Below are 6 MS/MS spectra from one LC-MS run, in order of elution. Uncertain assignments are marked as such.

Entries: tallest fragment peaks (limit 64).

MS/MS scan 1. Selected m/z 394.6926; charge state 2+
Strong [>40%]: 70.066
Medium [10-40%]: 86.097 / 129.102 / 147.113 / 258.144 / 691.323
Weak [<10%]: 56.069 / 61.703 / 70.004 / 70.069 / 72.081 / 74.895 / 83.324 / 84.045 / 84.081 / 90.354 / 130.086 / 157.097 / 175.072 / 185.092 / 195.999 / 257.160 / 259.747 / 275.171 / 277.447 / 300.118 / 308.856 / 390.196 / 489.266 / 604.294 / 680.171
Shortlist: {"PSDVDQK": 0.99}
Explained intensity: 81%
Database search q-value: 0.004
Peptide ends: one end was not made by the enzyme
Order not fixed by the main ion series: none
Fragment annotation: 70.066: imm(P) | 72.081: imm(V) | 84.045: imm(Q-NH3) | 84.081: imm(K-NH3) | 129.102: y(1)-H2O | 130.086: y(1)-NH3 | 147.113: y(1) | 157.097: a(2) | 185.092: b(2) | 257.160: y(2)-H2O | 258.144: y(2)-NH3 | 275.171: y(2) | 300.118: b(3) | 390.196: y(3) | 489.266: y(4) | 604.294: y(5) | 691.323: y(6)

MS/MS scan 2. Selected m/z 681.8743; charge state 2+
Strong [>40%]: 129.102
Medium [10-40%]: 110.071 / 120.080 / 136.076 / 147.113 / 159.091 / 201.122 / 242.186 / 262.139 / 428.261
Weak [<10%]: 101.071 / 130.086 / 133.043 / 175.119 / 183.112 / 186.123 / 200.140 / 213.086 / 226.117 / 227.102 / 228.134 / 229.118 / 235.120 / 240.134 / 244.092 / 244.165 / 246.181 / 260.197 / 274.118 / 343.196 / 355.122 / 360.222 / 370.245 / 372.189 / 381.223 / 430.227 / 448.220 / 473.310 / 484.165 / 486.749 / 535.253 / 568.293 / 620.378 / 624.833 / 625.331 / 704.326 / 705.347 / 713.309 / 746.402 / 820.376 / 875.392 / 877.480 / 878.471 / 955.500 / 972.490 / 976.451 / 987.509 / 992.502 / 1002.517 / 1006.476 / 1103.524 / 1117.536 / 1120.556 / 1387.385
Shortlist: {"LKQDQEFLNVK picked at isotope +1": 0.99}
Explained intensity: 53%
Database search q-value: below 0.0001
Order not fixed by the main ion series: Q5-E6
Fragment annotation: 101.071: imm(Q) | 120.080: imm(F) | 129.102: y(1)-H2O | 130.086: y(1)-NH3 | 147.113: y(1) | 242.186: b(2) | 246.181: y(2) | 343.196: y(3)-NH3 | 360.222: y(3) | 370.245: b(3) | 372.189: int(KQD) | 473.310: y(4) | 620.378: y(5) | 624.833: y(10)++ | 625.331: y(10)++ 13C | 877.480: y(7) | 992.502: y(8) | 1002.517: b(8) | 1103.524: y(9)-NH3 | 1120.556: y(9)

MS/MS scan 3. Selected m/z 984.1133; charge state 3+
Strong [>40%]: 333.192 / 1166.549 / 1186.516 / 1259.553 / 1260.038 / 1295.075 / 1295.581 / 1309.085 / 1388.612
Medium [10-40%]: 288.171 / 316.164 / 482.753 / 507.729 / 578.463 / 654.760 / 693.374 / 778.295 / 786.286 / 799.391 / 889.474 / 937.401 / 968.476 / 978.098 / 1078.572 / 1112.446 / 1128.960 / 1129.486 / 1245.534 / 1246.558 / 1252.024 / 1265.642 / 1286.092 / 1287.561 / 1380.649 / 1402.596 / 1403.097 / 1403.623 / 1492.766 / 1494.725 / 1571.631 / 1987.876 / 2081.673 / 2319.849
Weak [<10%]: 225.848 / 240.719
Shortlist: {"EEREYETSSNTMNIVSDRDNFVWK picked at isotope +1": 0.50, "EEREYETSSN(deam)TMNIVSDRDNFVWK": 0.25}
The extra dalton could be deamidation or an isotope peak.
Fragment annotation, taking the likeliest candidate: 316.164: y(2)-NH3 | 333.192: y(2) | 482.753: y(7)++ | 654.760: b(11)-H2O++ | 693.374: y(5) | 937.401: b(7) | 978.098: precursor-NH3+++ | 1166.549: y(9) | 1259.553: b(21)++ | 1265.642: y(10) | 1309.085: b(22)++ | 1492.766: y(12) | 1571.631: b(13)

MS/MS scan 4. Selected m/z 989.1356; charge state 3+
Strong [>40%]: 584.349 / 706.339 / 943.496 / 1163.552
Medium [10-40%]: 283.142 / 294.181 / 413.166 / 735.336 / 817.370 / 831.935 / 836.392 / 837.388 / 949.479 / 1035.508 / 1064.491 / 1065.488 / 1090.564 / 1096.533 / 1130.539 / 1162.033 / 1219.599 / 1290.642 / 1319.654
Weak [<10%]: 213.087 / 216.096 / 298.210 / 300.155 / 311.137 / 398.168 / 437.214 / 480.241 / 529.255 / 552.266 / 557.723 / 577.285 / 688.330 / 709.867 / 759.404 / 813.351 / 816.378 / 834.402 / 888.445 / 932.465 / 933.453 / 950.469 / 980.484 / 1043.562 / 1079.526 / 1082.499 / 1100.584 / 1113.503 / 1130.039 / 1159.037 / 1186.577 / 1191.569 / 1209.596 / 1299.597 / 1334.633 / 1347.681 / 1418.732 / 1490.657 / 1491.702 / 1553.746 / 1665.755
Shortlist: {"LAIADTGPPLEDM(ox)YDHIYVQPEADFK picked at isotope +1": 0.90}
Explained intensity: 30%
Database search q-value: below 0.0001
Organism: Mytilus edulis
Order not fixed by the main ion series: L1-I3, A4-G7, P9-H16, P21-E22, A23-D24, F25-K26
Fragment annotation: 294.181: y(2) | 298.210: b(3) | 300.155: int(IAD) | 413.166: int(PEAD) | 480.241: y(4) | 552.266: int(PPLED) | 688.330: y(6)-H2O | 706.339: y(6) | 816.378: y(7)-H2O | 817.370: y(7)-NH3 | 834.402: y(7) | 933.453: y(8) | 1079.526: y(9)-NH3 | 1096.533: y(9) | 1113.503: y(18)++ | 1130.039: b(20)++ | 1130.539: b(20)++ 13C | 1162.033: y(19)++ | 1209.596: y(10)

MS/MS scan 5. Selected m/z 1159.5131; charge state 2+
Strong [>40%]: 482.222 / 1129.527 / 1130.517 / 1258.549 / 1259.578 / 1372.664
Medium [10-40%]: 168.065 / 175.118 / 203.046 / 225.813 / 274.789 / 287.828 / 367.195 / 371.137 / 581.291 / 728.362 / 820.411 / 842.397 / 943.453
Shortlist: {"EVC(cam)SNNNQLEWTNFVDGYK picked at isotope +1": 0.80}
Fragment annotation: 367.195: y(3) | 371.137: b(3)-H2O | 482.222: y(4) | 581.291: y(5) | 728.362: y(6) | 842.397: y(7) | 943.453: y(8) | 1129.527: y(9)

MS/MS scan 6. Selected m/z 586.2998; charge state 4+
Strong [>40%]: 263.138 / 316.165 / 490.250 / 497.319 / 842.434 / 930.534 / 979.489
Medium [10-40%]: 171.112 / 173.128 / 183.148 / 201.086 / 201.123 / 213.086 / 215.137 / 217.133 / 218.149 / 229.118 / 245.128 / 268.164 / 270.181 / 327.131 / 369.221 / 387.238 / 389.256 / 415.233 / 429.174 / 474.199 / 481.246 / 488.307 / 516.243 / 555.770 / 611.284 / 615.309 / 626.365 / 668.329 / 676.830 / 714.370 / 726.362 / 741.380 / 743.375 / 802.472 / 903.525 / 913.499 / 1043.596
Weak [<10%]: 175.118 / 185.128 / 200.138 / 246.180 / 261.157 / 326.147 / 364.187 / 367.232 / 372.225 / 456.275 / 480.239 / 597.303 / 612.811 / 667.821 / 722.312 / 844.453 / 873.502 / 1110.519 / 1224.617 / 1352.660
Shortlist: {"IGVFPDNFVELMHTDEPRPK picked at isotope +1": 0.99}
Explained intensity: 41%
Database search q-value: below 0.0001
Organism: Mytilus edulis
Order not fixed by the main ion series: I1-G2, F4-N7, E10-L11, P17-K20
Fragment annotation: 171.112: b(2) | 270.181: b(3) | 327.131: int(PDN) | 474.199: int(FPDN) | 481.246: y(8)-H2O++ | 490.250: y(8)++ | 497.319: y(4) | 555.770: y(9)++ | 626.365: y(5) | 667.821: y(11)-H2O++ | 668.329: y(11)-NH3++ | 676.830: y(11)++ | 726.362: y(12)++ | 741.380: y(6) | 743.375: b(7) | 842.434: y(7) | 979.489: y(8) | 1110.519: y(9) | 1352.660: y(11)

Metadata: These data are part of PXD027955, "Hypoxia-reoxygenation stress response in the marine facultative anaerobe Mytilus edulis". This one is from Mytilus edulis. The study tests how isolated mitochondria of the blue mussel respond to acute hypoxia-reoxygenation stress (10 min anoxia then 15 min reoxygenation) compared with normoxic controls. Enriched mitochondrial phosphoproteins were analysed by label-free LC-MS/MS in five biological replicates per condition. Protein digestion was performed with trypsin. The experiment used Q Exactive as its mass spectrometer.